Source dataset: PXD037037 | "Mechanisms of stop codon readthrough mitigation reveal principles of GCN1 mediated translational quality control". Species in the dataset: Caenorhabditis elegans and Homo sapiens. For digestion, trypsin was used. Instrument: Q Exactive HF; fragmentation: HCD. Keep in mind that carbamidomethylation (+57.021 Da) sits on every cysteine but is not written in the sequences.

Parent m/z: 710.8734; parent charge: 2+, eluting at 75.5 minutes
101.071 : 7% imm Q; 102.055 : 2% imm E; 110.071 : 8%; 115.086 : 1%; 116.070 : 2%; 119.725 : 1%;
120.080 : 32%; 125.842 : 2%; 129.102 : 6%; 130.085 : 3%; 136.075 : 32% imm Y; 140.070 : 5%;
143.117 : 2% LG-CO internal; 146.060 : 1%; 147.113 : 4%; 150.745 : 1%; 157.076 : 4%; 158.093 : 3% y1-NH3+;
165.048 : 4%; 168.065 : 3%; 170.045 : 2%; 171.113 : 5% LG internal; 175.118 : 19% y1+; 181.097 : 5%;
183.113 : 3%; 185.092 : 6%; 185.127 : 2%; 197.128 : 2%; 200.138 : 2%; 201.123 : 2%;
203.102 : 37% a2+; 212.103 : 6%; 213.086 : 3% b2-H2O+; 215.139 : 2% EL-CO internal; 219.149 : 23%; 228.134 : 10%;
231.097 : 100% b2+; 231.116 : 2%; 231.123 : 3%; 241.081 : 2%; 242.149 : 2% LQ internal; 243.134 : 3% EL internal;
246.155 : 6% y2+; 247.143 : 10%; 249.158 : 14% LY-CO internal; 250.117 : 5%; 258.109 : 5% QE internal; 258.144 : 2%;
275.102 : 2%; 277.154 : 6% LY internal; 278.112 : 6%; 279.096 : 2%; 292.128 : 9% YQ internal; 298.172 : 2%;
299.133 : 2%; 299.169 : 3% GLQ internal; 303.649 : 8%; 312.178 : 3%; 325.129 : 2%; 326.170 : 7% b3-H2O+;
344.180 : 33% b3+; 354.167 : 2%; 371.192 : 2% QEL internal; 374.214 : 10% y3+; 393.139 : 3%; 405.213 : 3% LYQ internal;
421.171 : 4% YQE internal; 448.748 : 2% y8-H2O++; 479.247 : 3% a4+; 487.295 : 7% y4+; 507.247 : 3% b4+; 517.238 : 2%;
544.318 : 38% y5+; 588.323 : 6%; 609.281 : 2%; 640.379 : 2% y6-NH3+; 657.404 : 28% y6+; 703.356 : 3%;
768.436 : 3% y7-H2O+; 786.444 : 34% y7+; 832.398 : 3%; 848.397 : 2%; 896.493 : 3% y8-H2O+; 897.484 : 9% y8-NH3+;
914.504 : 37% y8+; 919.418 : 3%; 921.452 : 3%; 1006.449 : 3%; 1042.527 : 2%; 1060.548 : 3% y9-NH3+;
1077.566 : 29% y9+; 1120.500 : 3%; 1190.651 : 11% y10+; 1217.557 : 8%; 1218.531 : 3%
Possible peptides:
#1 TELYQELGLQAR (confidence 99%)
PTMs: none
Elemental formula: C62H101N17O21
Precursor mass error: -2.5 ppm
Explained intensity: 69%
Bond coverage: 10 of 11
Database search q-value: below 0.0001
Protein match: Magnesium transporter MRS2 homolog, mitochondrial (MRS2, Q9HD23)
Protein positions: 105-116
Species: Homo sapiens
Neutral mass: 1419.732 Da